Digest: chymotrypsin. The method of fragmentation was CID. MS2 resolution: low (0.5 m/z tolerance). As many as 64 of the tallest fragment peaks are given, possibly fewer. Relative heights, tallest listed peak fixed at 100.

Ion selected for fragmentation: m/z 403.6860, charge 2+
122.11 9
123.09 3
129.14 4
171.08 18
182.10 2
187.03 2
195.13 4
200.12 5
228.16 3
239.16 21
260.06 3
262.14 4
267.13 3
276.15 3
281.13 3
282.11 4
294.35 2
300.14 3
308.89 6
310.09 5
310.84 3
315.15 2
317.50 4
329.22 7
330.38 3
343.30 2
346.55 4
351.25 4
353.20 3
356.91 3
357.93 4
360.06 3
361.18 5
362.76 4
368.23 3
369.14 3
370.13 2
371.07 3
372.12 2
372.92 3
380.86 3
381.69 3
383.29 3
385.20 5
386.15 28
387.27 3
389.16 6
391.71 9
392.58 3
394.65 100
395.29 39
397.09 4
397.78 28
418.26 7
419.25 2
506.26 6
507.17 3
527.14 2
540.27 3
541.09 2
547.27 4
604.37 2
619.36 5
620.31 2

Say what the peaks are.
* 394.65 = prec-H2O++
* 418.26 = y4
* 389.16 = b4
* 361.18 = y3
* 547.27 = y5
* 262.14 = y2
* 371.07 = b4-H2O
* 260.06 = b3
* 419.25 = y4 M+1

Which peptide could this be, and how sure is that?
DGSEGVRS (high, 99%)

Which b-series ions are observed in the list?
b3 and b4.

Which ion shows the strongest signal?
For m/z 394.65, the assignment is prec-H2O++: the whole peptide after loss of water.

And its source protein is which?
Collagen alpha-3(VI) chain (COL6A3, P12111), residues 1035 to 1042.